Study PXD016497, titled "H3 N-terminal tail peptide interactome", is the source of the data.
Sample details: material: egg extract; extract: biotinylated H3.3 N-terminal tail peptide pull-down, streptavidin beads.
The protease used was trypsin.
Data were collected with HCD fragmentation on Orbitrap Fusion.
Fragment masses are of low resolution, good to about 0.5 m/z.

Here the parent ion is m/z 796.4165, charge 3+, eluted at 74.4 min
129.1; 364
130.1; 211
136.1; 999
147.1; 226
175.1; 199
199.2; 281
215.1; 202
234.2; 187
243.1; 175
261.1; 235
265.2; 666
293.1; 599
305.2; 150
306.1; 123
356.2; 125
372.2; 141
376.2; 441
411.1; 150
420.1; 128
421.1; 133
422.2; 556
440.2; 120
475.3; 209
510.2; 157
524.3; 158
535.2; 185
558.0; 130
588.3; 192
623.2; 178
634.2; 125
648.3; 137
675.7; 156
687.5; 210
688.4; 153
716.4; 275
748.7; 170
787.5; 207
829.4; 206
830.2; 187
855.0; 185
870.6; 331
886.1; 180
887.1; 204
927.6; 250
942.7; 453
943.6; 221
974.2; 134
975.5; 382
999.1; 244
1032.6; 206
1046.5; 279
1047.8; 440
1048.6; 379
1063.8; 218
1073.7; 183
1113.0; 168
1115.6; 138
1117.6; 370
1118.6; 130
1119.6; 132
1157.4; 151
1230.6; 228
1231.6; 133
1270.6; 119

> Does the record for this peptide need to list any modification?
None.

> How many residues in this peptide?
It has 23 residues.

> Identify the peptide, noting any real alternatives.
#1 YEELIVGSHEIAASTAQLVAASK (99%)

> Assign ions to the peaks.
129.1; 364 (y1-H2O)
130.1; 211 (unassigned)
136.1; 999 (imm(Y))
147.1; 226 (y1)
175.1; 199 (unassigned)
199.2; 281 (unassigned)
215.1; 202 (unassigned)
234.2; 187 (y2)
243.1; 175 (unassigned)
261.1; 235 (unassigned)
265.2; 666 (a2)
293.1; 599 (b2)
305.2; 150 (y3)
306.1; 123 (unassigned)
356.2; 125 (unassigned)
372.2; 141 (unassigned)
376.2; 441 (y4)
411.1; 150 (unassigned)
420.1; 128 (unassigned)
421.1; 133 (unassigned)
422.2; 556 (b3)
440.2; 120 (unassigned)
475.3; 209 (y5)
510.2; 157 (unassigned)
524.3; 158 (y11++)
535.2; 185 (b4)
558.0; 130 (unassigned)
588.3; 192 (y6)
623.2; 178 (unassigned)
634.2; 125 (unassigned)
648.3; 137 (b5)
675.7; 156 (unassigned)
687.5; 210 (unassigned)
688.4; 153 (unassigned)
716.4; 275 (y7)
748.7; 170 (unassigned)
787.5; 207 (y8)
829.4; 206 (unassigned)
830.2; 187 (unassigned)
855.0; 185 (unassigned)
870.6; 331 (y18++)
886.1; 180 (unassigned)
887.1; 204 (unassigned)
927.6; 250 (unassigned)
942.7; 453 (unassigned)
943.6; 221 (unassigned)
974.2; 134 (unassigned)
975.5; 382 (y10)
999.1; 244 (unassigned)
1032.6; 206 (unassigned)
1046.5; 279 (y11)
1047.8; 440 (y21++)
1048.6; 379 (unassigned)
1063.8; 218 (unassigned)
1073.7; 183 (unassigned)
1113.0; 168 (unassigned)
1115.6; 138 (unassigned)
1117.6; 370 (y12)
1118.6; 130 (y12 isotope)
1119.6; 132 (unassigned)
1157.4; 151 (b10)
1230.6; 228 (y13)
1231.6; 133 (y13 isotope)
1270.6; 119 (b11)

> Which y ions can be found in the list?
y1, y2, y3, y4, y5, y6, y7, y8, y10, y11, y12, y13, y18 and y21.

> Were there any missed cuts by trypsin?
The peptide contains none.

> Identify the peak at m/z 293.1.
The signal at m/z 293.1 is annotated b2: the first 2 residues (YE), charge 1+.

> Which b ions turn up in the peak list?
b2, b3, b4, b5, b10 and b11.